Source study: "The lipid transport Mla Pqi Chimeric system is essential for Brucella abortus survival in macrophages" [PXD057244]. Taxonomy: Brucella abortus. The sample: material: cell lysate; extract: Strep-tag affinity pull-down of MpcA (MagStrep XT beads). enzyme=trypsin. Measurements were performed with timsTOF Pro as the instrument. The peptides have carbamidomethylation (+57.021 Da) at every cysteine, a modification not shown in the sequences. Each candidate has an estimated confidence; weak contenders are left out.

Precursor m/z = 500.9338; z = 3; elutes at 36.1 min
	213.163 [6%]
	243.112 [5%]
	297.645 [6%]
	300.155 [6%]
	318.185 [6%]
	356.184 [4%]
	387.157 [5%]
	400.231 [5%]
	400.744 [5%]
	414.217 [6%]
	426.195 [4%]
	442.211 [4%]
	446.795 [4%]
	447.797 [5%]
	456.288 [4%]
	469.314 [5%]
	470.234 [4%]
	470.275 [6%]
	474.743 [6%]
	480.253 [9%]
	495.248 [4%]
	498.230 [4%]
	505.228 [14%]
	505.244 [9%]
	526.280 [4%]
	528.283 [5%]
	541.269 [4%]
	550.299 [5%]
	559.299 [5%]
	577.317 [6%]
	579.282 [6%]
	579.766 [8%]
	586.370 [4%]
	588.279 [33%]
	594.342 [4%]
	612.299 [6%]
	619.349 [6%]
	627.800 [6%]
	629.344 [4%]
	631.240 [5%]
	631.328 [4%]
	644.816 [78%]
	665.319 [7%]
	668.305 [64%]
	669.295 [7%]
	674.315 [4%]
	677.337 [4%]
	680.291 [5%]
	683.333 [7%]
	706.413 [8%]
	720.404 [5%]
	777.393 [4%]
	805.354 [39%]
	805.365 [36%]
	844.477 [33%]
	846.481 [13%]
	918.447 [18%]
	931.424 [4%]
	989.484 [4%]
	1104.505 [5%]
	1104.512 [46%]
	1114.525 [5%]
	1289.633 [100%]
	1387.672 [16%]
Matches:
1. LVLADALHYTNDR (confidence 99%)
Modifications: none; Chemical formula: C66H105N19O21; Backbone bonds with an ion: 9 of 12; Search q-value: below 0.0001; Source protein: Probable cytosol aminopeptidase (pepA, Q57E51); Protein positions: 350-362; Species: Brucella abortus
Peaks accounted for: b2+ 213.163, internal LAD 300.155, y3-NH3+ 387.157, internal LHY 414.217, y8++ 495.248, y4+ 505.244, y10-H2O++ 579.282, y10-NH3++ 579.766, y10++ 588.279, y11++ 644.816, y5+ 668.305, y6+ 805.354, y7+ 918.447, y8+ 989.484, y9+ 1104.505, y12+ 1387.672